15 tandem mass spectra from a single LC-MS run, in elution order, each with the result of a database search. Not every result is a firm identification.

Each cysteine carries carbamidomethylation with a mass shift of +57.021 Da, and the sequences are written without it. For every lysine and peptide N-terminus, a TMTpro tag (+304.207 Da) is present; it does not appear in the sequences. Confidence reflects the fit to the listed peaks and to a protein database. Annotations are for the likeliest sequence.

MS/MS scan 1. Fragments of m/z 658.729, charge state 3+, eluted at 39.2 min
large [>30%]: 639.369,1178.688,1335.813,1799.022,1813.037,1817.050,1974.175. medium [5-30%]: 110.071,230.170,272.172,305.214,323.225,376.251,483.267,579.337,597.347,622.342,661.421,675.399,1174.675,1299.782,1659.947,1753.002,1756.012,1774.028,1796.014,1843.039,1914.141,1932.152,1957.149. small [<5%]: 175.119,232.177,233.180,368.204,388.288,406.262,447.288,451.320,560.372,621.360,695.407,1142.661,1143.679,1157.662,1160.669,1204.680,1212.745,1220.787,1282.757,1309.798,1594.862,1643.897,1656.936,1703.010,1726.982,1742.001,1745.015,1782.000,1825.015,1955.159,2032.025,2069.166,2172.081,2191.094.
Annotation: y5 = 639.369, prec = 1974.175, b7 = 1335.813, y5-17 = 622.342, y8 = 1299.782, b4 = 675.399, y2 = 272.172, int(DLK) = 661.421, whole tag = 305.214, b1 = 376.251, y8-17 = 1282.757, int(PNR) = 368.204, b10 = 1703.010, b2 = 447.288, y1 = 175.119, b6 = 1220.787, b3 = 560.372
Peptide: AALDLKDPNRPR, almost certain
Molecular formula: C74[13C]14H150N22[15N]4O24 | Protein: RILP-like protein 1 (Rilpl1, D3ZUQ0) | Protein positions: 285-296

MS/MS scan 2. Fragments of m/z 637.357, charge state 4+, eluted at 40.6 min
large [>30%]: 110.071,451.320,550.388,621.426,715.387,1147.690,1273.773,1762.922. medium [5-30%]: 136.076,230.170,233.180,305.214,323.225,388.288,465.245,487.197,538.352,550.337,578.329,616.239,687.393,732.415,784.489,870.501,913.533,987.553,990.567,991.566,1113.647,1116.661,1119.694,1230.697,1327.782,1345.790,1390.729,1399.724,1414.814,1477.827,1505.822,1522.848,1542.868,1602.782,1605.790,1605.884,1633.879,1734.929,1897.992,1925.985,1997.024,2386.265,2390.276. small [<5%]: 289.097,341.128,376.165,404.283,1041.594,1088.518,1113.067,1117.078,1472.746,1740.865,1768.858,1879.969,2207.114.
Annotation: b4 = 1147.690, y1 = 451.320, b9 = 1762.922, y2 = 550.388, y3 = 621.426, b3 = 715.387, Imm-H = 110.071, y4 = 784.489, whole tag = 305.214, b8 = 1633.879, b10 = 1925.985, a4 = 1119.694, b2 = 578.329, a3 = 687.393, a9 = 1734.929, b1 = 465.245, a10 = 1897.992, b7 = 1505.822, Imm-Y = 136.076, a7 = 1477.827, b11 = 1997.024, b6 = 1345.790, a8 = 1605.884, y5 = 913.533, int(PTCQE) = 616.239, int(PTCQ) = 487.197, y9 = 1399.724, b6-18 = 1327.782, a2 = 550.337, y6 = 1041.594, int(CQ) = 289.097
Peptide: CIHKPTCQEYAVK, almost certain
Molecular formula: C94[13C]21H187N23[15N]6O30S2

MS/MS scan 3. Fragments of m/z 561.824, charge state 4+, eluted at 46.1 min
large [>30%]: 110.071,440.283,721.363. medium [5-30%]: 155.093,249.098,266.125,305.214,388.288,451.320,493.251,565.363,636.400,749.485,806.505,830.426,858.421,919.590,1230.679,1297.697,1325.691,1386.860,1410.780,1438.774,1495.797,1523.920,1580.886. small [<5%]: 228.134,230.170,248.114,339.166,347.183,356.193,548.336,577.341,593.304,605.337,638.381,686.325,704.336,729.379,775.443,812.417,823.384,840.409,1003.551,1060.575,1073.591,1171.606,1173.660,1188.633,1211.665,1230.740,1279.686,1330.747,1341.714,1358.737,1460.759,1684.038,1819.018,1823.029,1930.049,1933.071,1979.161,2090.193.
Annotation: Imm-H = 110.071, b10 = 1495.797, y3 = 636.400, b8 = 1325.691, y2 = 565.363, y5 = 806.505, y1 = 451.320, a8 = 1297.697, y6 = 919.590, y4 = 749.485, b9 = 1438.774, whole tag = 305.214, a9 = 1410.780, int(QV) = 228.134, y2-17 = 548.336, int(QVQ) = 356.193
Peptide: HQVQIDHYLGLANK, highly likely
Molecular formula: C89[13C]14H164N24[15N]4O27 | Protein: Reticulon-4 (Rtn4, Q9JK11) | Protein positions: 1129-1142

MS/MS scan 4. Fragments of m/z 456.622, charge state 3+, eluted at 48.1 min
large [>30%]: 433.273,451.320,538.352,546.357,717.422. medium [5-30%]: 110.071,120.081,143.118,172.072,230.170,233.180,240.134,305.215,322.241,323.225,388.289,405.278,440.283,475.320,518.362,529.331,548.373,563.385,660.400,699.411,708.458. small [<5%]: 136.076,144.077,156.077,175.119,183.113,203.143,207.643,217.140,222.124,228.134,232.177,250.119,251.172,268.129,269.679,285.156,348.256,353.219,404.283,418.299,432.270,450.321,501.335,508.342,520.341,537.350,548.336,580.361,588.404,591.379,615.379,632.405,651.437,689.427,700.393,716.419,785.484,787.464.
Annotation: y2 = 538.352, b4 = 717.422, b1 = 433.273, y1 = 451.320, b2 = 546.357, whole tag = 305.215, b3 = 660.400, a1 = 405.278, y4 = 708.458, b4-18 = 699.411, int(NG) = 172.072, b2-17 = 529.331, a2 = 518.362, y3 = 651.437, b4-17 = 700.393, int(LN) = 228.134, a4 = 689.427, y2-18 = 520.341, y2^2+ = 269.679, a3 = 632.405, int(LNG) = 285.156, int(NG-28) = 144.077
Peptide: QLNGLSK, almost certain
Molecular formula: C48[13C]14H108N12[15N]4O17 | Protein: Polypeptide N-acetylgalactosaminyltransferase (Galnt17, A0A9K3Y768) | Protein positions: 77-83

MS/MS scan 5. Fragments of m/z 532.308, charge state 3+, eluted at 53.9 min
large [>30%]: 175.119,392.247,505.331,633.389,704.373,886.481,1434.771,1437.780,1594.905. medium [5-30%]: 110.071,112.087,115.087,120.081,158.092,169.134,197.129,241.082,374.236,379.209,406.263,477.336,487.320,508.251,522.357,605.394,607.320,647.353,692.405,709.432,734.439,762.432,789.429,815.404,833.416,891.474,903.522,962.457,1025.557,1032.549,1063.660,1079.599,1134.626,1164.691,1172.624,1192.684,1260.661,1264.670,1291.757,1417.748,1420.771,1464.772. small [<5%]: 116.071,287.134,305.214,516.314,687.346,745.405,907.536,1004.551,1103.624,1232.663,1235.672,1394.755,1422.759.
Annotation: prec = 1594.905, y8 = 886.481, y1 = 175.119, b8 = 1192.684, Imm-F = 120.081, b7 = 1079.599, y7 = 789.429, b3-17 = 692.405, y10-17 = 1172.624, b1 = 406.263, b3 = 709.432, y1-17 = 158.092, y9-17 = 1025.557, a8 = 1164.691, b9 = 1291.757, Imm-R-17 = 112.087, y5 = 647.353, y2-17 = 287.134, y4 = 516.314, whole tag = 305.214
Peptide: TFRPAAMLVER, almost certain
Molecular formula: C65[13C]7H120N18[15N]2O18S | Protein: Laminin subunit beta-2 (Lamb2, P15800) | Protein positions: 157-167

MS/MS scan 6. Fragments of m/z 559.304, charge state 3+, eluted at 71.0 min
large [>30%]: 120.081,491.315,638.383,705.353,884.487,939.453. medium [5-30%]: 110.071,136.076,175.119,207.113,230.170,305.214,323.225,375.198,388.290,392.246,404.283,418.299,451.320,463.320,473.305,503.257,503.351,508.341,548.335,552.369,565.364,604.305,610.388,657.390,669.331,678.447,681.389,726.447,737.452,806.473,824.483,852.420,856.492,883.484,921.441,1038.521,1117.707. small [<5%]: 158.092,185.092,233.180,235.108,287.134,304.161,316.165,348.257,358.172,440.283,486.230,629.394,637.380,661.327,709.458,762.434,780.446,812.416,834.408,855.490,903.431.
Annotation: Imm-F = 120.081, b3 = 638.383, b2 = 491.315, y6 = 705.353, y8 = 939.453, y5 = 604.305, y7 = 852.420, b5-18 = 806.473, y1 = 175.119, b4 = 737.452, b1 = 392.246, b5 = 824.483, int(SF-28) = 207.113, a3 = 610.388, y4 = 503.257, y8-18 = 921.441, whole tag = 305.214, y3 = 375.198, a2 = 463.320, y9 = 1038.521, b2-18 = 473.305, y3-17 = 358.172, y7-18 = 834.408, y1-17 = 158.092, y2-17 = 287.134, a4 = 709.458, y2 = 304.161, y4-17 = 486.230, int(SF) = 235.108
Peptide: SVFVSFTTQAER, almost certain
Molecular formula: C69[13C]7H119N17[15N]2O23

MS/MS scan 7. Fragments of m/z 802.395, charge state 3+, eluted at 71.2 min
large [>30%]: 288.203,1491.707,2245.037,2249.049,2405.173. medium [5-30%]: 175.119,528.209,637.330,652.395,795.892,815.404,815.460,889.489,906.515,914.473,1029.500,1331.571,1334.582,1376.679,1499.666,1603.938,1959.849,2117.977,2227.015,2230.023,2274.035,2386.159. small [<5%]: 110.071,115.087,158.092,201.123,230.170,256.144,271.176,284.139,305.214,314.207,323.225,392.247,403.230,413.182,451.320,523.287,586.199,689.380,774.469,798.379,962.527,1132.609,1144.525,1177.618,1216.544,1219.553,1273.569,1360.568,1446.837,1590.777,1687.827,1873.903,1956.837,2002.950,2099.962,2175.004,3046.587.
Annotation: prec = 2405.173, y2 = 288.203, b10 = 1491.707, y7 = 914.473, b15 = 2117.977, y6 = 815.404, y1 = 175.119, y12 = 1499.666, y8 = 1029.500, b11^2+ = 795.892, b9 = 1376.679, int(PWED) = 528.209, b5 = 906.515, b3 = 637.330, b5-17 = 889.489, b12 = 1687.827, y3 = 403.230, int(PW) = 284.139, b14 = 2002.950, y6-17 = 798.379, y10 = 1273.569, y2-17 = 271.176, b13 = 1873.903, y9 = 1144.525, y1-17 = 158.092, whole tag = 305.214, int(PEEDD) = 586.199, b15-18 = 2099.962, int(PWE) = 413.182, int(PW-28) = 256.144, b2 = 523.287, b1 = 392.247, b7 = 1132.609, b11 = 1590.777
Peptide: SMNLRPEEDDVPWEDLR, almost certain
Molecular formula: C97[13C]7H162N26[15N]2O35S | Protein: N-alpha-acetyltransferase 25, NatB auxiliary subunit (Naa25, Q6QI44) | Protein positions: 637-653

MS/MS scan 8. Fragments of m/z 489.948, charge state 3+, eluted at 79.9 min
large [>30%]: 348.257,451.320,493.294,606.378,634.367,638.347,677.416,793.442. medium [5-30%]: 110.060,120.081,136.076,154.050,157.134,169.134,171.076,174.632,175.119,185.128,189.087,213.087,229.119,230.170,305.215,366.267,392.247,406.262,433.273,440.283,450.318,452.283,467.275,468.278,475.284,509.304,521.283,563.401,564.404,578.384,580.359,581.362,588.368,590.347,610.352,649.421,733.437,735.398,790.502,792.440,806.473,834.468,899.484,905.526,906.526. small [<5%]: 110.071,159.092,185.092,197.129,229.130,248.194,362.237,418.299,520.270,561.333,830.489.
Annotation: b3 = 638.347, y6 = 634.367, y5 = 521.283, Imm-F = 120.081, b5 = 834.468, whole tag = 305.215, b1 = 452.283, b2 = 509.304, a3 = 610.352, y1 = 175.119, y7 = 733.437, b4 = 735.398, a5 = 806.473, y8 = 830.489, y2-17 = 229.130
Peptide: FGEPVLAGFAR, almost certain
Molecular formula: C63[13C]7H107N15[15N]2O17 | Protein: Phosphoribosylformylglycinamidine synthase (Pfas, D4AB17) | Protein positions: 396-406

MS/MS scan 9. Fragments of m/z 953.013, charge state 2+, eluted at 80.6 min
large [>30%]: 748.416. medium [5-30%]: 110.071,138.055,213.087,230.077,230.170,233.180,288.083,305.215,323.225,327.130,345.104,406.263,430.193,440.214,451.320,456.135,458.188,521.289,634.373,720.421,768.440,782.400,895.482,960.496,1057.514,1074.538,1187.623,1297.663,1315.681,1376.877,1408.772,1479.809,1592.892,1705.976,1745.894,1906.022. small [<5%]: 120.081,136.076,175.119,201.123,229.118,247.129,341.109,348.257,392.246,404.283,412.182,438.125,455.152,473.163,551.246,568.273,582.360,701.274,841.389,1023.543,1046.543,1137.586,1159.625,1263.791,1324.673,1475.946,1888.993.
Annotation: y1 = 451.320, whole tag = 305.215, b4 = 782.400, b5 = 895.482, y3 = 768.440, b7 = 1137.586, b6 = 1023.543, y2 = 582.360, Imm-F = 120.081, b1 = 392.246
Peptide: SFENIQNWMK, highly likely
Molecular formula: C74[13C]14H135N17[15N]4O23S | Protein: Ras-related protein Rab-13 (Rab13, P35286) | Protein positions: 95-104

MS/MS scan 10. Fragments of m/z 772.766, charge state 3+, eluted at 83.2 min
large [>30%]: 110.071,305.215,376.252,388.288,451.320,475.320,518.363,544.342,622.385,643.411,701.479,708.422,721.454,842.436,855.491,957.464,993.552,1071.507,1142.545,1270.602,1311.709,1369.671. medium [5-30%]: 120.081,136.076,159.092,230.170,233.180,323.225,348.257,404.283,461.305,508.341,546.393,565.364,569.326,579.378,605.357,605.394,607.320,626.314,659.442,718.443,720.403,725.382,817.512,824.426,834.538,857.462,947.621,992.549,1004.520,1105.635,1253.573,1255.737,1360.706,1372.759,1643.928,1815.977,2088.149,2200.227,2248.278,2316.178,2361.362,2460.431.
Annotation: b7 = 1142.545, y3 = 622.385, y1 = 451.320, b5 = 957.464, whole tag = 305.215, b6 = 1071.507, b9 = 1369.671, b4 = 842.436, y4 = 721.454, b8 = 1270.602, y5 = 834.538, Imm-W = 159.092, b2 = 569.326, y2 = 565.364, y3-17 = 605.357, y6 = 947.621, Imm-Y = 136.076, b4-18 = 824.426, y5-17 = 817.512, b8-17 = 1253.573
Peptide: TYSWDNAQVLLVGNK, about even / TYSWDNAQVILVGNK, about even
Leucine and isoleucine cannot be told apart here.

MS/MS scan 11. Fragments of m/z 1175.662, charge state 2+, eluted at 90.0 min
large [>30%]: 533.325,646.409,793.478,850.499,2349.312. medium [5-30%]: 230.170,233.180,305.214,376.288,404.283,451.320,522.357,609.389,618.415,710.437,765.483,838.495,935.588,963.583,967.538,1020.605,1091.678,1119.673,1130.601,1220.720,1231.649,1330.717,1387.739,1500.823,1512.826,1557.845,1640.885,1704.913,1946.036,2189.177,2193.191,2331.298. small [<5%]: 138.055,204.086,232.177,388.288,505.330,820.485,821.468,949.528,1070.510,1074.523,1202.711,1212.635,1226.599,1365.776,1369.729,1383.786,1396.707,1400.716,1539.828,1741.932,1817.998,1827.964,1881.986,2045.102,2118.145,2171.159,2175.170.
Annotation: b2 = 533.325, b3 = 646.409, b4 = 793.478, b5 = 850.499, b6 = 963.583, b7 = 1020.605, b1 = 404.283, y8 = 1231.649, y10 = 1387.739, y1 = 451.320, b8 = 1119.673, y4 = 710.437, y3 = 609.389, y12 = 1557.845, y5 = 838.495, y7 = 1130.601, y6 = 967.538, y2 = 522.357, b9 = 1220.720, whole tag = 305.214, a1 = 376.288, y13 = 1704.913, b11 = 1512.826, a6 = 935.588, a4 = 765.483, a3 = 618.415, y9 = 1330.717, y11 = 1500.823, b12 = 1640.885, a8 = 1091.678, y5-17 = 821.468, b9-18 = 1202.711, b10-18 = 1365.776, b10 = 1383.786, y14 = 1817.998, a2 = 505.330, b13 = 1741.932, y6-18 = 949.528, y12-18 = 1539.828, y5-18 = 820.485, b15-18 = 1881.986, y10-18 = 1369.729
Peptide: VELFGLGVTYEQTSAK, almost certain
Molecular formula: C95[13C]14H174N20[15N]4O32 | Protein: Microtubule-associated protein 2 (Map2, P15146) | Protein positions: 990-1005

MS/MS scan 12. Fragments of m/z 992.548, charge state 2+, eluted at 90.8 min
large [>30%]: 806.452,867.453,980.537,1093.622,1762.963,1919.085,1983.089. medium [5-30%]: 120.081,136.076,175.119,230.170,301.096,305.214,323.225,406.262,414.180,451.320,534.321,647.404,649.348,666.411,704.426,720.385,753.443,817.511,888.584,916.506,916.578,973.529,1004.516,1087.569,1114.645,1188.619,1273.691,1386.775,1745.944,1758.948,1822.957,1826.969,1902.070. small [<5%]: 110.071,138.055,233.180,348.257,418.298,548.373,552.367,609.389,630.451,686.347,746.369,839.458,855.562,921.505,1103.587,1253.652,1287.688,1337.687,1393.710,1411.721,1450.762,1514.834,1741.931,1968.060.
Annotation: y7 = 806.452, Imm-F = 120.081, y12-64 = 1273.691, b5 = 817.511, y1 = 175.119, whole tag = 305.214, b3 = 647.404, b6 = 916.578, b1 = 406.262, a6 = 888.584, b2 = 534.321, y9-64 = 1004.516, y13-64 = 1386.775, b4 = 704.426, b8-64 = 1114.645, y14-64 = 1514.834, y13 = 1450.762, y10-64 = 1103.587, y12 = 1337.687
Peptide: TQLGLVM[Oxidation]DGFNSLLR, highly likely
Molecular formula: C81[13C]7H147N21[15N]2O26S | Protein: Phosphatidylinositol-3-phosphatase SAC1 (Sacm1l, Q9ES21) | Protein positions: 466-480

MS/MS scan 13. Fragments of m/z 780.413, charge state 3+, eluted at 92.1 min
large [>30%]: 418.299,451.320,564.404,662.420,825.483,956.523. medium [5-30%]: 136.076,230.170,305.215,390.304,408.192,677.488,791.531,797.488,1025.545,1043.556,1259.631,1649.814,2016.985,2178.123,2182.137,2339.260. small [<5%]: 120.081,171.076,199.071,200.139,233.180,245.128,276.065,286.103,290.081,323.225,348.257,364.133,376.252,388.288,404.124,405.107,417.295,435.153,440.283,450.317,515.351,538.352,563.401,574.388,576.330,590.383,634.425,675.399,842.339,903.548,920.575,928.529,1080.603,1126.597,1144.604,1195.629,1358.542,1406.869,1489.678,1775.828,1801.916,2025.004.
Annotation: b1 = 418.299, y2 = 564.404, y1 = 451.320, b4 = 825.483, b3 = 662.420, b5 = 956.523, Imm-Y = 136.076, a1 = 390.304, y4 = 791.531, y3 = 677.488, b6 = 1043.556, whole tag = 305.215, b8 = 1259.631, a4 = 797.488, b6-18 = 1025.545, int(PFY) = 408.192, int(CEN) = 404.124, y5 = 920.575, int(CE) = 290.081, a3 = 634.425, b2 = 515.351, b12 = 1775.828, int(DC) = 276.065, int(PF) = 245.128, y6 = 1080.603, b7-18 = 1126.597, b7 = 1144.604, y5-17 = 903.548, Imm-F = 120.081, a5 = 928.529, y7 = 1195.629, int(DCE) = 405.107, int(MSTD) = 435.153
Peptide: IPFYMSTDCENLLK, almost certain
Molecular formula: C93[13C]14H169N19[15N]4O30S2

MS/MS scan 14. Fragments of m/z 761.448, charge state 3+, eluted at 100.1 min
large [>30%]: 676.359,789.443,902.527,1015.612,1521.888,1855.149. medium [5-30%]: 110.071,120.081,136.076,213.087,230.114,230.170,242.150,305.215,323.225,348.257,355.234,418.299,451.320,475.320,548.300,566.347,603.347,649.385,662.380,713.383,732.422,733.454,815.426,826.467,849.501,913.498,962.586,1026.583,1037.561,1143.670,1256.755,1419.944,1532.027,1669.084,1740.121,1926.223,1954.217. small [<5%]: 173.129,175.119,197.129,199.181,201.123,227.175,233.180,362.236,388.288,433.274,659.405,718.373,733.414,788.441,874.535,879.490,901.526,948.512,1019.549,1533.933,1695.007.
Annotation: b4 = 789.443, b5 = 902.527, b3 = 676.359, b6 = 1015.612, y1 = 451.320, y5-64 = 849.501, y5 = 913.498, y3 = 713.383, b7 = 1143.670, y2 = 566.347, y3-64 = 649.385, int(QL) = 242.150, b8 = 1256.755, y6-64 = 962.586, y6 = 1026.583, y4 = 826.467, whole tag = 305.215, b2 = 548.300, int(QLI) = 355.234, b1 = 433.274, a5 = 874.535, int(LI) = 227.175, int(IS) = 201.123, int(LI-28) = 199.181, int(IS-28) = 173.129
Peptide: QDQLILQIISLM[Oxidation]DK, almost certain
Molecular formula: C89[13C]14H178N20[15N]4O30S | Protein: Phosphatidylinositol 3-kinase catalytic subunit type 3 (Pik3c3, O88763) | Protein positions: 643-656

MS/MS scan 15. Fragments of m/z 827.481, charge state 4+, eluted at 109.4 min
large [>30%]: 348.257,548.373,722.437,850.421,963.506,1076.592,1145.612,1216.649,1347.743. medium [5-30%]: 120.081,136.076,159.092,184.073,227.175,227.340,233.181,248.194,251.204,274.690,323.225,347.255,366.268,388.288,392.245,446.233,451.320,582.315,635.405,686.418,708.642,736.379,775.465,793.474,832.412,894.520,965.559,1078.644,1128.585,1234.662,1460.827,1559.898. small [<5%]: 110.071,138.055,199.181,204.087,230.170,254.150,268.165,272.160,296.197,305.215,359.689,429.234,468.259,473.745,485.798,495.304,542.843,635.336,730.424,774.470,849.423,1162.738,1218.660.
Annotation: y2 = 548.373, b9-18 = 1216.649, b6 = 963.506, b5 = 850.421, b10 = 1347.743, b7 = 1076.592, b8-18 = 1145.612, y4 = 722.437, y1 = 451.320, b11 = 1460.827, y3 = 635.405, b5-18 = 832.412, b9 = 1234.662, y7 = 965.559, y5 = 793.474, b1 = 392.245, y6 = 894.520, y2^2+ = 274.690, b12 = 1559.898, y5-18 = 775.465, y8 = 1078.644, b4 = 736.379, int(IL) = 227.175, b3 = 635.336, int(DSLL) = 429.234, int(LSA-18) = 254.150, int(IL-28) = 199.181, whole tag = 305.215, int(LSA) = 272.160
Peptide: SDQTNILSALLVLLQDSLLATASSPK, almost certain
Molecular formula: C134[13C]14H254N32[15N]4O47 | Protein: Cytoskeleton-associated protein 5 (Ckap5, A0A8I6ALB1) | Protein positions: 1687-1712

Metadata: The specimen is from Rattus norvegicus. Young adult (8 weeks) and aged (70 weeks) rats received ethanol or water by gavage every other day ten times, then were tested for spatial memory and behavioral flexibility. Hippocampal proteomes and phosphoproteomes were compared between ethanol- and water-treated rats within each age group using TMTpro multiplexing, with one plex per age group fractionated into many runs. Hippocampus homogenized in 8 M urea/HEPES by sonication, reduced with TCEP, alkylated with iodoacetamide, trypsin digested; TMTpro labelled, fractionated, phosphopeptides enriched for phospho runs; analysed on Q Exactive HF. The sample: material: hippocampus; time: aged (70 weeks old at start); tmt mix: ethanol gavage and water gavage rats; fraction: 12. Enzyme used for proteolysis: trypsin. MS instrument: Q Exactive HF.